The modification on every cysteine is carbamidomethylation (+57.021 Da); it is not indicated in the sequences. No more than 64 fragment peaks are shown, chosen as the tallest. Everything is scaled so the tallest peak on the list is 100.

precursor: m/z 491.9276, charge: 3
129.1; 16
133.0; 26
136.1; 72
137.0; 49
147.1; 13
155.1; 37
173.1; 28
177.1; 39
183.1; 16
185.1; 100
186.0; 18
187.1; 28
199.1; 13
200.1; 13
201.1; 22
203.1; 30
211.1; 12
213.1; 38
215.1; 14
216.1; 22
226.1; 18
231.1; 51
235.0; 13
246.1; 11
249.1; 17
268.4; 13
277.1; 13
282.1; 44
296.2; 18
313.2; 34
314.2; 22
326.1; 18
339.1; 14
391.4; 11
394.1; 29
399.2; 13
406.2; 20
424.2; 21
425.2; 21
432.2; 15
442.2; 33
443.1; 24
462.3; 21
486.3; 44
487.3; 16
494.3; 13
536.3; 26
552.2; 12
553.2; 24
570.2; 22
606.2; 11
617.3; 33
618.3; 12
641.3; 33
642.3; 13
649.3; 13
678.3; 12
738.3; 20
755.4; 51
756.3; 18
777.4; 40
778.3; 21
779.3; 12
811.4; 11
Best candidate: VITEYLNAQESAK(+8.01)
Confidence: almost certain
Modified residues: a heavy SILAC label on K13; Formula: C58[13C]6H104N14[15N]2O23; Monoisotopic mass: 1472.7602 Da; Precursor error: +0.5 ppm; Intensity explained: 35%; Bonds covered: 9 of 12; Protein: Staphylococcal nuclease domain-containing protein 1 (SND1, Q7KZF4); Observed mass: 1472.761 Da; Order taken from the database: V1-I2, T3-Y5
Fragment matches:
129.1; 16 <?>
133.0; 26 <?>
136.1; 72 <imm. Y>
137.0; 49 <?>
147.1; 13 <?>
155.1; 37 <y1>
173.1; 28 <?>
177.1; 39 <?>
183.1; 16 <?>
185.1; 100 <a2>
186.0; 18 <?>
187.1; 28 <?>
199.1; 13 <?>
200.1; 13 <?>
201.1; 22 <?>
203.1; 30 <?>
211.1; 12 <?>
213.1; 38 <b2>
215.1; 14 <?>
216.1; 22 <?>
226.1; 18 <y2>
231.1; 51 <?>
235.0; 13 <?>
246.1; 11 <?>
249.1; 17 <?>
268.4; 13 <?>
277.1; 13 <?>
282.1; 44 <?>
296.2; 18 <?>
313.2; 34 <y3>
314.2; 22 <?>
326.1; 18 <?>
339.1; 14 <?>
391.4; 11 <?>
394.1; 29 <?>
399.2; 13 <?>
406.2; 20 <?>
424.2; 21 <y4-H2O>
425.2; 21 <?>
432.2; 15 <?>
442.2; 33 <y4>
443.1; 24 <?>
462.3; 21 <?>
486.3; 44 <?>
487.3; 16 <?>
494.3; 13 <?>
536.3; 26 <?>
552.2; 12 <y5-H2O>
553.2; 24 <y5-NH3>
570.2; 22 <y5>
606.2; 11 <b5>
617.3; 33 <?>
618.3; 12 <?>
641.3; 33 <y6>
642.3; 13 <y6 iso1>
649.3; 13 <?>
678.3; 12 <?>
738.3; 20 <?>
755.4; 51 <y7>
756.3; 18 <y7 iso1>
777.4; 40 <?>
778.3; 21 <?>
779.3; 12 <?>
811.4; 11 <?>

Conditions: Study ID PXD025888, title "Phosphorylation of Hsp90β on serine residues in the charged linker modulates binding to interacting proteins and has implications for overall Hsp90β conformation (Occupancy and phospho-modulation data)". The sample was obtained from Homo sapiens. Spectra from Orbitrap Fusion. The fragment scans are low resolution (about ±0.5 m/z).